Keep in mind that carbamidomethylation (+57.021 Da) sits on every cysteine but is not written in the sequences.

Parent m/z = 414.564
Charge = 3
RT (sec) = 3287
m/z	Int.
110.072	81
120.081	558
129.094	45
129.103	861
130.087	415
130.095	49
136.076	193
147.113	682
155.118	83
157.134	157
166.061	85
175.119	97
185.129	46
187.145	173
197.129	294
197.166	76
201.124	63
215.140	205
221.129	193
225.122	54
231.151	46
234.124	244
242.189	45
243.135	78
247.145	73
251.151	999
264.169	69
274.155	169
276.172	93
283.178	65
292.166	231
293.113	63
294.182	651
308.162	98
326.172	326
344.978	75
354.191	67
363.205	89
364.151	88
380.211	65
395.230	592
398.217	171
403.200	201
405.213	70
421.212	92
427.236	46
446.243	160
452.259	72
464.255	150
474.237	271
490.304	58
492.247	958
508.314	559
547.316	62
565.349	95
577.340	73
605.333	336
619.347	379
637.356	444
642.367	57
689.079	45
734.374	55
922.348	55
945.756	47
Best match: KYEAIQ(deam)LTFK
Reliability: 0.99
Next best: -
Mods: deamidation on Q6
Calculated monoisotopic mass: 1240.6703 Da
Explained intensity: 70%
Cleavages seen: 8 of 9
Species: Homo sapiens
Measured neutral mass: 1240.670 Da
Peak assignments:
imm(F): 120.081
y1-H2O+: 129.103
y1-NH3+: 130.087
imm(Y): 136.076
y1+: 147.113
int. AI-CO: 157.134
int. AI: 185.129
int. LT-CO: 187.145
int. LT-H2O: 197.129
int. LT: 215.140
int. IQ(deam): 243.135
a2+: 264.169
b2-H2O+: 274.155
y2-H2O+: 276.172
b2+: 292.166
int. YE: 293.113
y2+: 294.182
int. YEA: 364.151
y3+: 395.230
b3-H2O+: 403.200
b3+: 421.212
a4+: 464.255
b4-H2O+: 474.237
y4-H2O+: 490.304
b4+: 492.247
y4+: 508.314
a5+: 577.340
b5+: 605.333
y5-H2O+: 619.347
y5+: 637.356
b6+: 734.374

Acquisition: The sample analysed here came from Homo sapiens. The enzyme used for digestion was trypsin. Peptide fragmentation: HCD.